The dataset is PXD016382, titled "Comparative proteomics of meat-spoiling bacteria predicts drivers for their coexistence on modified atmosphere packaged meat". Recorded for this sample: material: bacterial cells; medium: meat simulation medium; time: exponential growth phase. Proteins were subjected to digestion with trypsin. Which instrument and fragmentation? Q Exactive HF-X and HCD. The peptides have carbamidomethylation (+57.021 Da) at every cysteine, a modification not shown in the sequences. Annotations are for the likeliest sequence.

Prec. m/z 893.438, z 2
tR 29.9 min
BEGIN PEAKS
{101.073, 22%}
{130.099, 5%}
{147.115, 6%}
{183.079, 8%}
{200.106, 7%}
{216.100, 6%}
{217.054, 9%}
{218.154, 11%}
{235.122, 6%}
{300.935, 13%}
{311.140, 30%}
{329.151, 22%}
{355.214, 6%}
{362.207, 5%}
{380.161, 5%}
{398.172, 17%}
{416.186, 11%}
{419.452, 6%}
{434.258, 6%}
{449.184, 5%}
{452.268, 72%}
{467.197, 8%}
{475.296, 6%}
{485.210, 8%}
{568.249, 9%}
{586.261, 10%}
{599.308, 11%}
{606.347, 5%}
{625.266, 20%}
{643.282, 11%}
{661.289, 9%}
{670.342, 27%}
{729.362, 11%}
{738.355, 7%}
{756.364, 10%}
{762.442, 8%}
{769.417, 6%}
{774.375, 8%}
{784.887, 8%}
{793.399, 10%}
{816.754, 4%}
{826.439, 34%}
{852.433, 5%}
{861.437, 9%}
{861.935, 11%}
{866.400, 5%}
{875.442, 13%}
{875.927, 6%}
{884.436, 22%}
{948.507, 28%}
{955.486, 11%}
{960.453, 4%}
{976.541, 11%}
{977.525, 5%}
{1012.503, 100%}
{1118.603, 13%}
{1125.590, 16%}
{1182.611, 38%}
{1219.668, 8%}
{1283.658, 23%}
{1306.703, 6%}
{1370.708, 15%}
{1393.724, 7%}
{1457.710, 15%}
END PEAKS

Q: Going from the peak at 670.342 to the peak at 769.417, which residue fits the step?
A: The peaks are 99.075 apart, matching valine (V) with residue mass 99.068.

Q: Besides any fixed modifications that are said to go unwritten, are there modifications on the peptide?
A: Yes, it is modified: oxidation on M14.

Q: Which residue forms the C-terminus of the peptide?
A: The residue is lysine (K).

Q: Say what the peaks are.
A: y(1) +K at 147.115, y(2) +A at 218.154, y(3) +H at 355.214, y(4) +P at 452.268, y(5) +M[Oxidation] at 599.308, y(6) +A at 670.342, y(7) +V at 769.417, y(8) +G at 826.439, y(9) +E at 955.486, y(10) +G at 1012.503, y(11) +I at 1125.590, y(12) +G at 1182.611, y(13) +T at 1283.658, y(14) +S at 1370.708, y(15)^2 +S at 729.362, y(16)^2 +Q at 793.399, b(3) +EAQ at 329.151, b(4) +S at 416.186, b(7) +STG at 661.289, b(8) +I at 774.375, y(4)-H2O at 434.258, y(6)-CH4SO at 606.347, y(8)-CH4SO at 762.442, y(10)-CH4SO at 948.507, y(13)-CH4SO at 1219.668, y(14)-CH4SO at 1306.703, y(15)-CH4SO at 1393.724, y(16)-NH3^2 at 784.887, b(2)-H2O at 183.079, b(3)-H2O at 311.140, b(4)-H2O at 398.172, b(5)-H2O at 485.210, b(6)-H2O at 586.261, b(7)-H2O at 643.282, b(8)-H2O at 756.364, precursor-CH4SO^2 at 861.437, precursor-H2O^2 at 884.436, int(AQ) at 200.106, int(QS) at 216.100, int(PH) at 235.122, immonium Q at 101.073, precursor-CH4SO^2 iso1 at 861.935

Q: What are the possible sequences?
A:
#1 EAQSSTGIGEGVAM[Oxidation]PHAK, near certain